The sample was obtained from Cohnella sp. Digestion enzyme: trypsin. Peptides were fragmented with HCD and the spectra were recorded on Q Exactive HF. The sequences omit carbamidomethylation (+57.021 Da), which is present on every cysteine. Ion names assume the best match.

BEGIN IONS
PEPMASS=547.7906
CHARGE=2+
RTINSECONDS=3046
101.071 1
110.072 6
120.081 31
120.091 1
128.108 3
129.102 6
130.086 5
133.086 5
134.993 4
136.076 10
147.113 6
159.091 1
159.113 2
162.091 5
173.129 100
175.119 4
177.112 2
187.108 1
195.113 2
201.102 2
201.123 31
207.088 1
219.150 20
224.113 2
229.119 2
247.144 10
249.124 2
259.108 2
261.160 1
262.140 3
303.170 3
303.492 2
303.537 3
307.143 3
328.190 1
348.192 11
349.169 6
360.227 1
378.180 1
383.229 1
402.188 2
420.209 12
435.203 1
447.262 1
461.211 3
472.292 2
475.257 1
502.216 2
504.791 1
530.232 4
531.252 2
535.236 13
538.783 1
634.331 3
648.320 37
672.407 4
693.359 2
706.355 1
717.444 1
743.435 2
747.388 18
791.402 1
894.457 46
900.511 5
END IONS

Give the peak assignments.
147.113 -> y1; 262.140 -> y2; 349.169 -> y3; 420.209 -> y4; 535.236 -> y5; 648.320 -> y6; 747.388 -> y7; 894.457 -> y8; 201.123 -> b2; 348.192 -> b3; 447.262 -> b4; 129.102 -> y1-H2O; 130.086 -> y1-NH3; 173.129 -> a2; 538.783 -> prec-H2O^2; 219.150 -> internal-FV-CO; 229.119 -> internal-LD; 247.144 -> internal-FV; 261.160 -> internal-IF; 360.227 -> internal-IFV; 475.257 -> internal-FVLD; 120.081 -> imm(F)

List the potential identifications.
SIFVLDASDK (almost certain)

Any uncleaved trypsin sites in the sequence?
It has none.

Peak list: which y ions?
y1, y2, y3, y4, y5, y6, y7 and y8.

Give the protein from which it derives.
Thiol peroxidase (tpx, A0ABT6TDM3, Cohnella hashimotonis), residues 136 to 145.

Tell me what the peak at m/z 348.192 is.
m/z 348.192 is due to b3, that is, the first 3 residues (SIF), charge 1+.